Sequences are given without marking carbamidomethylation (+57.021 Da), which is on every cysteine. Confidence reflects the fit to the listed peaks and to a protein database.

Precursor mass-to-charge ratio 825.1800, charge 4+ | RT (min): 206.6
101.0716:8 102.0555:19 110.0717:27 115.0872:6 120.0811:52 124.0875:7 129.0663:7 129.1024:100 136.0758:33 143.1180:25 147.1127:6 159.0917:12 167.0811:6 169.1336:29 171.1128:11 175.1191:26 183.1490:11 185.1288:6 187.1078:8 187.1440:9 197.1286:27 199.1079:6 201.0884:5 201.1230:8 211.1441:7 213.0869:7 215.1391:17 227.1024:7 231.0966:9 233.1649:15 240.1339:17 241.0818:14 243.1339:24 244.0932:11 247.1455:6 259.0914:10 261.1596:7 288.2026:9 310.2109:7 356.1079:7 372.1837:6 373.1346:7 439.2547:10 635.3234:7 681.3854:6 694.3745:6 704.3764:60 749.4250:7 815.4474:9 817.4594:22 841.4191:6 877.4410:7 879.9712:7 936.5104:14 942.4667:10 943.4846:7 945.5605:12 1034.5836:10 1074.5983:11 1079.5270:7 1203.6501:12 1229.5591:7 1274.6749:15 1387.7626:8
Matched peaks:
101.0716	imm Q
102.0555	a1
175.1191	y1
231.0966	a2
241.0818	b2-H2O
259.0914	b2
310.2109	PVL internal
356.1079	b3-H2O
373.1346	EDQ internal
439.2547	PVLE internal
681.3854	PVLELE internal
704.3764	y6
815.4474	y14(2+)
817.4594	y7
879.9712	y15(2+)
936.5104	y16(2+)
945.5605	y8
1034.5836	y18(2+)
1074.5983	y9
1203.6501	y10
1229.5591	b11
1274.6749	y11
1387.7626	y12
First choice: EEDQKPLTSSNPVLELELAEEKLPMTLSR isolated at M+1
Reliability: 0.90
Chemical formula: C142H238N36O51S | Calculated mass: 3295.6857 Da | Share of listed intensity explained: 34% | Protein: Pre-mRNA-splicing factor 18 (PRPF18, Q99633) | Taxon: Homo sapiens | Measured neutral mass: 3296.691 Da (M+1 peak)

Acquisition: The sample comes from Homo sapiens. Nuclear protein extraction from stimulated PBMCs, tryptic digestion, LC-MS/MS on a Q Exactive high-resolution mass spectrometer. For digestion, trypsin was used. Frag. method: HCD.